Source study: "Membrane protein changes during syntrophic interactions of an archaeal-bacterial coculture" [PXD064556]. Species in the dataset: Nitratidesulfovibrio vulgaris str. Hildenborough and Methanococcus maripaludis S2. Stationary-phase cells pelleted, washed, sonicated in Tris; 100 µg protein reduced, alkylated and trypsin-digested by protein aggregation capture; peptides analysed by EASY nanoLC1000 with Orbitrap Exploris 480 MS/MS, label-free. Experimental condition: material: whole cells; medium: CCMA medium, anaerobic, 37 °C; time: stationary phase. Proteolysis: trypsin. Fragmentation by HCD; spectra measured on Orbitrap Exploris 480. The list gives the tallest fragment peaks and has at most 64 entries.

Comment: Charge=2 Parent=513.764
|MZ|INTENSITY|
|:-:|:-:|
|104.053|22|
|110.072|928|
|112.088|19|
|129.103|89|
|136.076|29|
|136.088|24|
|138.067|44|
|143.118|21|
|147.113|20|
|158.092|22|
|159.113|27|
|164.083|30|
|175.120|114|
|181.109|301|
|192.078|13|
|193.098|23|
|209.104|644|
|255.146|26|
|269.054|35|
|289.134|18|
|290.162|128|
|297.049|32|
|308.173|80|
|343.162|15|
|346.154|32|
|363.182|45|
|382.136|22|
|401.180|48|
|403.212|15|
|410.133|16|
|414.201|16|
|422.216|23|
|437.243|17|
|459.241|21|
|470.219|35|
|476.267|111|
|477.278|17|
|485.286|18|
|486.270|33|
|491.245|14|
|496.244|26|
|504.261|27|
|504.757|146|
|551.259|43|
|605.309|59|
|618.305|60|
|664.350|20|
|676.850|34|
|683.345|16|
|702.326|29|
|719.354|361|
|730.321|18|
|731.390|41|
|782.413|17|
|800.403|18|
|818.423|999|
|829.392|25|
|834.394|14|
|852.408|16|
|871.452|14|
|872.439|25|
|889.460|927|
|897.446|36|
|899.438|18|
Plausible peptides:
1. HAVNELGMR [near certain, 99%]
Modifications: none | Formula: C42H71N15O13S | Calculated mass: 1025.5076 Da | Intensity explained: 84% | Backbone bonds with an ion: 7 of 8 | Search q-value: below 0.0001 | Protein: Amidohydrolase family protein (DVU_2820, Q727N5) | Species: Nitratidesulfovibrio vulgaris | Observed mass: 1025.513 Da
Marked peaks:
y7 818.423
imm. H 110.072
y8 889.460
b2 209.104
y6 719.354
a2 181.109
prec-18^2 504.757
b3-18 290.162
y1 175.120
y4 476.267
b3 308.173
y5 605.309
y3 363.182
b5 551.259
y3-17 346.154
y6-17 702.326
y8-17 872.439
b4 422.216
y1-17 158.092
imm. M 104.053
y4-17 459.241
b6 664.350
imm. R-17 112.088
y2-17 289.134
internal-AVNE 414.201
b8 852.408
internal-VNE 343.162
y8-18 871.452
b8-18 834.394